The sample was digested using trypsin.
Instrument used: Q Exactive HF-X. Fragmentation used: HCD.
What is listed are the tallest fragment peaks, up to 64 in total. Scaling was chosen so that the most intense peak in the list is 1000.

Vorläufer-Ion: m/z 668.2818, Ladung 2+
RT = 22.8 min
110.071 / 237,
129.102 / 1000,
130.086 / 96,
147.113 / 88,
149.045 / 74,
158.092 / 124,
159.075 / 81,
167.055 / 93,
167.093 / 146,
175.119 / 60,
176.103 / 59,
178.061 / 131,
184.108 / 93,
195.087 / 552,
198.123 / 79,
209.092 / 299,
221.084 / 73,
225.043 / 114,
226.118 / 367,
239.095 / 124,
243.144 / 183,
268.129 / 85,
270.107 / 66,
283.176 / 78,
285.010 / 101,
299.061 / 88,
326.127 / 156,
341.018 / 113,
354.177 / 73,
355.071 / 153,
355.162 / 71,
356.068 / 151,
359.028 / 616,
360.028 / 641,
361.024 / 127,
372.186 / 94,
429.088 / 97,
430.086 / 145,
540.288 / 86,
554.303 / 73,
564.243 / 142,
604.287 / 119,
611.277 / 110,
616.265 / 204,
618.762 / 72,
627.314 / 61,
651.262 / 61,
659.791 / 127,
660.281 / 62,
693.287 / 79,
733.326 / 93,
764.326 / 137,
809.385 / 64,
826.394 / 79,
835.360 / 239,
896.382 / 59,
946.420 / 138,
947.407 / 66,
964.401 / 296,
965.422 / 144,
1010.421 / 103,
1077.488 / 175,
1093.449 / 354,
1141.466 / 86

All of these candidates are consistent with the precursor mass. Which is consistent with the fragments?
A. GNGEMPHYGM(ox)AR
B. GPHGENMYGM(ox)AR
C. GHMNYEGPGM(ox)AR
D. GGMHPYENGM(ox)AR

C, sequence GHMNYEGPGM(ox)AR.

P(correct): 99%
Assigned peaks:
175.119	y_1
604.287	y_6
733.326	y_7
896.382	y_8
1010.421	y_9
1141.466	y_10
195.087	b_2
326.127	b_3
158.092	y_1-17
540.288	y_6-64
167.093	a_2
110.071	immonium H